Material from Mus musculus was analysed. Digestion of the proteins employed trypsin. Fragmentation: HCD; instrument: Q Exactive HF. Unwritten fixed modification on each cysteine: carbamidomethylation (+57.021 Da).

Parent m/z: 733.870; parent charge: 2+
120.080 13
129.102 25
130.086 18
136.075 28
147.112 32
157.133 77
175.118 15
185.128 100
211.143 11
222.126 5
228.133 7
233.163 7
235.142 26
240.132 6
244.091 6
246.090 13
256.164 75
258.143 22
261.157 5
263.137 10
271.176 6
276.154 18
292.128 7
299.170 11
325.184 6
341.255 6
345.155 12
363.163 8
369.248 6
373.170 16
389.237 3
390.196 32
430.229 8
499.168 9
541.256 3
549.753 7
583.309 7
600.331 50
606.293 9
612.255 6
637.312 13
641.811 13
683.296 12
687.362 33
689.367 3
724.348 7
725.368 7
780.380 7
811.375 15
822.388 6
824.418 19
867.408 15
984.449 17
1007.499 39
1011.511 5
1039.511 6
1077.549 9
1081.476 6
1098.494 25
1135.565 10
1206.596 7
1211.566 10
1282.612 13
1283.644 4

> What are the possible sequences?
ALALNCHSPINEK
Posterior probability: 99%

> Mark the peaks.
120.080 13 unassigned
129.102 25 y1-H2O
130.086 18 y1-NH3
136.075 28 unassigned
147.112 32 y1
157.133 77 a2
175.118 15 unassigned
185.128 100 b2
211.143 11 internal-PI
222.126 5 unassigned
228.133 7 internal-LN
233.163 7 unassigned
235.142 26 unassigned
240.132 6 unassigned
244.091 6 internal-NE
246.090 13 unassigned
256.164 75 b3
258.143 22 y2-H2O
261.157 5 unassigned
263.137 10 unassigned
271.176 6 unassigned
276.154 18 y2
292.128 7 unassigned
299.170 11 internal-ALN
325.184 6 internal-PIN
341.255 6 a4
345.155 12 unassigned
363.163 8 unassigned
369.248 6 b4
373.170 16 y3-NH3
389.237 3 unassigned
390.196 32 y3
430.229 8 unassigned
499.168 9 internal-NCHS
541.256 3 unassigned
549.753 7 y9²⁺
583.309 7 y5-NH3
600.331 50 y5
606.293 9 y10²⁺
612.255 6 unassigned
637.312 13 unassigned
641.811 13 y11²⁺
683.296 12 unassigned
687.362 33 y6
689.367 3 unassigned
724.348 7 unassigned
725.368 7 unassigned
780.380 7 b7
811.375 15 unassigned
822.388 6 unassigned
824.418 19 y7
867.408 15 b8
984.449 17 y8
1007.499 39 unassigned
1011.511 5 unassigned
1039.511 6 unassigned
1077.549 9 b10
1081.476 6 y9-NH3
1098.494 25 y9
1135.565 10 unassigned
1206.596 7 unassigned
1211.566 10 y10
1282.612 13 y11
1283.644 4 unassigned

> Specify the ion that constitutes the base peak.
The signal at m/z 185.128 is annotated b2: the first 2 residues (AL), charge 1+.

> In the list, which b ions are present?
b2, b3, b4, b7, b8 and b10.

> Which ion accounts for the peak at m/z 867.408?
m/z 867.408 is labelled b8, which refers to the first 8 residues (ALALNCHS), charge 1+.

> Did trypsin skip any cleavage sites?
Missed cleavages: none.